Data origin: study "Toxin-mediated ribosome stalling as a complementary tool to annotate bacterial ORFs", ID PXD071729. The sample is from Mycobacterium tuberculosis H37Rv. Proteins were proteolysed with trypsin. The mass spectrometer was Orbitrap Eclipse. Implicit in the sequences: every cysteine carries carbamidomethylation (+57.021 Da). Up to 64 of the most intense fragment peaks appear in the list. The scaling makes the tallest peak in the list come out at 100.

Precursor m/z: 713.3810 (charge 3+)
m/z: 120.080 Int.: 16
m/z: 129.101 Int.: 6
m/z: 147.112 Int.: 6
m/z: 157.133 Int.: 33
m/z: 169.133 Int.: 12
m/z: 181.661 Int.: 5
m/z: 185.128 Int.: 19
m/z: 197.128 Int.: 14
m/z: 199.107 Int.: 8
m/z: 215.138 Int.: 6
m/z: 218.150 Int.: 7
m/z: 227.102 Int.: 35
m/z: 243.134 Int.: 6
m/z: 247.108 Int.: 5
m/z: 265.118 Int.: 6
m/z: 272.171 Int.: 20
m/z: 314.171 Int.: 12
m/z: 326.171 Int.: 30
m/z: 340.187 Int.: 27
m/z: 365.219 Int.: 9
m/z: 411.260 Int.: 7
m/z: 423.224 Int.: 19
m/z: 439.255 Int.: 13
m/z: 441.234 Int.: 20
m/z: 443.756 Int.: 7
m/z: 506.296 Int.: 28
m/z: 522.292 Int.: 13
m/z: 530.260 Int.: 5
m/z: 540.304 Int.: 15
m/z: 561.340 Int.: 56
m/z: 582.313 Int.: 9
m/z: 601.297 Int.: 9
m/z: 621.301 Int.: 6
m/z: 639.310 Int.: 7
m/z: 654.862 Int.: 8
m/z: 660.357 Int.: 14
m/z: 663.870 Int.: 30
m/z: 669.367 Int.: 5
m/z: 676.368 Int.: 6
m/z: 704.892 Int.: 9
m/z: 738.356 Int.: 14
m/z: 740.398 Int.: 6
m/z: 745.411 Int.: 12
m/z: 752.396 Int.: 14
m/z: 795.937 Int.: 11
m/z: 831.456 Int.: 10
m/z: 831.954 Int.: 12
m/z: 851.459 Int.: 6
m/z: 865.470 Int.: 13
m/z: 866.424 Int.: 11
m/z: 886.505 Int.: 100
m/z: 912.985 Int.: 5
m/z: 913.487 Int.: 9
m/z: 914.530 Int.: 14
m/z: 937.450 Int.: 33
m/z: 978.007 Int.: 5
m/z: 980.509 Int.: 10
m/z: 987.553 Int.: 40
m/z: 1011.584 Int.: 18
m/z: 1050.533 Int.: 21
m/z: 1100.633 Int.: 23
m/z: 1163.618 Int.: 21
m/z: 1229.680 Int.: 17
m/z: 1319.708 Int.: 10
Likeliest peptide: ALEYATGLGVLIAQHAEEPR
Confidence: 99%
Modified residues: none
Precursor error: +2.1 ppm
Protein: Dihydroorotase (pyrC, P9WHL3)
Residues: 164-183
Observed mass: 2137.121 Da
Annotation: 272.171 is y2 | 530.260 is y4 | 601.297 is y5 | 738.356 is y6 | 866.424 is y7 | 937.450 is y8 | 1050.533 is y9 | 1163.618 is y10 | 582.313 is y10 2+ | 1319.708 is y12 | 660.357 is y12 2+ | 745.411 is y14 2+ | 795.937 is y15 2+ | 831.456 is y16 2+ | 912.985 is y17 2+ | 185.128 is b2 | 314.171 is b3 | 157.133 is a2 | 831.954 is y16 2+ isotope | 913.487 is y17 2+ isotope
Likely co-fragmented peptide: VPELTPLDPVFAK, 2+, precursor 713.40. Ions: 147.112 is y1 | 197.128 is b2 | 218.150 is y2 | 326.171 is b3 | 365.219 is y3 | 439.255 is b4 | 540.304 is b5 | 561.340 is y5 | 676.368 is y6 | 865.470 is b8 | 886.505 is y8 | 987.553 is y9 | 1100.633 is y10 | 1229.680 is y11